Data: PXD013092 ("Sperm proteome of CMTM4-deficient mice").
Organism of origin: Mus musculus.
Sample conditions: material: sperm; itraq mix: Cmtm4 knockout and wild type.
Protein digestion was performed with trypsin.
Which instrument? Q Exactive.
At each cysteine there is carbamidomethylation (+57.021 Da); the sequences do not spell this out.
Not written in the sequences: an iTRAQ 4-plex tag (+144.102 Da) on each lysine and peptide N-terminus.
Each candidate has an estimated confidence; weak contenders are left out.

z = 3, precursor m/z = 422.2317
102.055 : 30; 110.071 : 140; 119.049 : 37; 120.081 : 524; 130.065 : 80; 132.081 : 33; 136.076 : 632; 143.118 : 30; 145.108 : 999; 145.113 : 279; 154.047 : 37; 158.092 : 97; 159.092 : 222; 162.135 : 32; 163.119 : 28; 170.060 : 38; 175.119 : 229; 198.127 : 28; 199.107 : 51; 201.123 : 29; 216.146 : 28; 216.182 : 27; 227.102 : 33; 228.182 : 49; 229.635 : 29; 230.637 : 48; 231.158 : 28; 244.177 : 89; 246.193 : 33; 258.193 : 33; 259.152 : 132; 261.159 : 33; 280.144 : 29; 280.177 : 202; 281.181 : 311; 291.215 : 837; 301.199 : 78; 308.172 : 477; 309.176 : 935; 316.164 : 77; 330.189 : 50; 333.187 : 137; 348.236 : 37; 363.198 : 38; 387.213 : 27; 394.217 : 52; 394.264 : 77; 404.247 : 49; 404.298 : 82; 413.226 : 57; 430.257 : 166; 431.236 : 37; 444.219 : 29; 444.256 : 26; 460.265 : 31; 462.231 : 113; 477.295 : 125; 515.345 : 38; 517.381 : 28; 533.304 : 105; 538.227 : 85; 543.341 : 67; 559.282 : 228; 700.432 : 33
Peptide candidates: {"VWIYPEGTR": "confident, 99%"}
Modifications: only the fixed ones
Formula: C57[13C]3H89N14[15N]O15
Theoretical neutral mass: 1263.6734 Da
Error: -0.1 ppm
Cleavages seen: 7 of 8
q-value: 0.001
Source protein: 1-acyl-sn-glycerol-3-phosphate acyltransferase beta (Agpat2, Q8K3K7)
Measured neutral mass: 1263.673 Da
What each peak is: imm(E) (102.055), imm(Y) (136.076), intact tag (145.108), y1-NH3 (158.092), imm(W) (159.092), y1 (175.119), a1 (216.182), b1 (244.177), y5²⁺ (280.144), y3-NH3 (316.164), y3 (333.187), b2 (430.257), y4-H2O (444.219), y4 (462.231), a3 (515.345), b3 (543.341), y5 (559.282)